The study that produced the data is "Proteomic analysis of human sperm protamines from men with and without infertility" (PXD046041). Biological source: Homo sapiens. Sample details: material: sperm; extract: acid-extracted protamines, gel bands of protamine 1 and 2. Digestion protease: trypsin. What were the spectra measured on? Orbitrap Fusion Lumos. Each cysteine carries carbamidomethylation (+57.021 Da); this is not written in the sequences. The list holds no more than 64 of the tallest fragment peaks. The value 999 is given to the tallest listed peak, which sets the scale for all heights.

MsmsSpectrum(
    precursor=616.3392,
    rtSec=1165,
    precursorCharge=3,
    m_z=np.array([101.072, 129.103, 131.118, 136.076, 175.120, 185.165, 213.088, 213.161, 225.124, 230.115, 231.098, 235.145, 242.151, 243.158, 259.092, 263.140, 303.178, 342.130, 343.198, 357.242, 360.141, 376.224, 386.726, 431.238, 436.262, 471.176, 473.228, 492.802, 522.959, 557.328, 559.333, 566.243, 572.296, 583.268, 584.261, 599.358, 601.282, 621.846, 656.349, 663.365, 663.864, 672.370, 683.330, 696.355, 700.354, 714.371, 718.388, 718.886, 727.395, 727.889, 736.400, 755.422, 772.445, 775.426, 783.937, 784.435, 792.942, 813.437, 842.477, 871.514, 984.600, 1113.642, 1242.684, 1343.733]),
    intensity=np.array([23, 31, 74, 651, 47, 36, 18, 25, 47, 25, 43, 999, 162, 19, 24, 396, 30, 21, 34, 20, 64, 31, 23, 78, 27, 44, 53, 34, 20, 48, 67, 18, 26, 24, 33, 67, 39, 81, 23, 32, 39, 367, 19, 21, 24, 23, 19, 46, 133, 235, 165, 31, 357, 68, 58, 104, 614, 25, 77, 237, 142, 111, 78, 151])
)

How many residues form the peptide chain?
15 residues in total.

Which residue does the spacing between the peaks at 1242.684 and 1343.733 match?
Gap of 101.049 observed, consistent with residue mass 101.048 for threonine (T).

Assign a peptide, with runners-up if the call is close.
1. YVLQTEELVVNKQQR, probability 0.99

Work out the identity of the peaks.
175.12 is y1 | 303.18 is y2 | 431.24 is y3 | 559.33 is y4 | 772.45 is y6 | 386.73 is y6^2 | 871.51 is y7 | 436.26 is y7^2 | 984.60 is y8 | 492.80 is y8^2 | 1113.64 is y9 | 557.33 is y9^2 | 1242.68 is y10 | 621.85 is y10^2 | 1343.73 is y11 | 672.37 is y11^2 | 736.40 is y12^2 | 792.94 is y13^2 | 842.48 is y14^2 | 263.14 is b2 | 376.22 is b3 | 656.35 is y5-NH3 | 755.42 is y6-NH3 | 663.37 is y11-H2O^2 | 727.40 is y12-H2O^2 | 727.89 is y12-NH3^2 | 783.94 is y13-H2O^2 | 784.44 is y13-NH3^2 | 235.15 is a2 | 185.17 is int(VL-CO) | 213.09 is int(TE-H2O) | 213.16 is int(VL) | 230.12 is int(QT) | 231.10 is int(TE) | 242.15 is int(LQ) | 259.09 is int(EE) | 342.13 is int(TEE-H2O) | 343.20 is int(LQT) | 360.14 is int(TEE) | 473.23 is int(TEEL) | 101.07 is immonium Q | 136.08 is immonium Y | 663.86 is y11-H2O^2 isotope

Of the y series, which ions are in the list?
y1, y2, y3, y4, y6, y7, y8, y9, y10, y11, y12, y13 and y14.